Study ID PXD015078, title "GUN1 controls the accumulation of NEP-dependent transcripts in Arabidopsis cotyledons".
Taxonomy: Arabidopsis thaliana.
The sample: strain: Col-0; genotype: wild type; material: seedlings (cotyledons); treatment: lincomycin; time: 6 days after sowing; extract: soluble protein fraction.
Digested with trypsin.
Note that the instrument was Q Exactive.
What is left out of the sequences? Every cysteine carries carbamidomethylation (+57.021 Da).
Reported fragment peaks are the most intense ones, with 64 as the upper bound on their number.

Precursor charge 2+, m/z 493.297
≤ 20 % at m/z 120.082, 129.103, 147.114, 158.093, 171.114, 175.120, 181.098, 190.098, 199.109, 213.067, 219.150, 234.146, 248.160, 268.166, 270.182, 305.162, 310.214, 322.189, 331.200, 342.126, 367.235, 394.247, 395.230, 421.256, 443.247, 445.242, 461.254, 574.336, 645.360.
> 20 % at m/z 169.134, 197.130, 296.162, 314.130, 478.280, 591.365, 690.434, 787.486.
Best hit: [Formyl]-GLPVLGVFR
ID confidence: 90%
Also possible: none found
Modifications: formylation on the N-terminus
Molecular formula: C47H76N12O11
Cleavages seen: 7 of 8
Species: Arabidopsis thaliana
Identified fragments:
mz,ion
120.082,Imm-F
158.093,y_1-NH3
169.134,PV-CO internal
171.114,a_2
175.120,y_1
181.098,b_2-H2O
197.130,PV internal
199.109,b_2
268.166,a_3
270.182,VLG internal
296.162,b_3
305.162,y_2-NH3
310.214,LPV internal
322.189,y_2
367.235,a_4
394.247,y_7 2+
395.230,b_4
421.256,y_3
461.254,y_4-NH3
478.280,y_4
574.336,y_5-NH3
591.365,y_5
690.434,y_6
787.486,y_7